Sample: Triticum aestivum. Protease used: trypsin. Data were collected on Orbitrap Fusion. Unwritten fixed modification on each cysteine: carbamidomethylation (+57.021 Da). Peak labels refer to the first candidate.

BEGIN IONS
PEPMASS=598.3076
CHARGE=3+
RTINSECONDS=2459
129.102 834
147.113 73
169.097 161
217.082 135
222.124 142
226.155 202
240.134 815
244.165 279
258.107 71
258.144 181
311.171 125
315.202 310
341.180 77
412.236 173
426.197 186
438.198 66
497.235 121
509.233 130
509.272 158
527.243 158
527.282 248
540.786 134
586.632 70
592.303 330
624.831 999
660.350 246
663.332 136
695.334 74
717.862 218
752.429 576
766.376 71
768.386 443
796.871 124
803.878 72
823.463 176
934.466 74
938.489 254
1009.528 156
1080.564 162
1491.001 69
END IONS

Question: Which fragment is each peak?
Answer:
147.113  y1 +K
244.165  y2 +P
315.202  y3 +A
527.282  y5 +PD
752.429  y7 +PK
823.463  y8 +A
412.236  y8++
938.489  y9 +D
1009.528  y10 +A
1080.564  y11 +A
540.786  y11++
624.831  y13++ +PA
660.350  y14++ +A
717.862  y15++ +D
768.386  y16++ +T
258.144  b2 +EK
129.102  y1-H2O
226.155  y2-H2O
509.272  y5-H2O
240.134  b2-H2O
341.180  b3-H2O
527.243  b5-H2O
695.334  b7-H2O
766.376  b8-H2O
592.303  precursor-H2O+++
169.097  int AP
217.082  int TD
258.107  int AAD
311.171  int APAA
426.197  int PAAAD
497.235  int PAAADA

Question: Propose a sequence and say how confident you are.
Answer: EKTDAPAAADAPKPDAPK, probability 99%

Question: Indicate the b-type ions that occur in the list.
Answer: b2.

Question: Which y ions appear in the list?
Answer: y1, y2, y3, y5, y7, y8, y9, y10, y11, y13, y14, y15 and y16.

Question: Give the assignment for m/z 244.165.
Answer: The ion at m/z 244.165 is y2, corresponding to the last 2 residues (PK), charge 1+.

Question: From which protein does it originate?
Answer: Cold induced protein (LOC123077817, W5D5R6), residues 83 to 100; number of other genes with the same peptide: 2.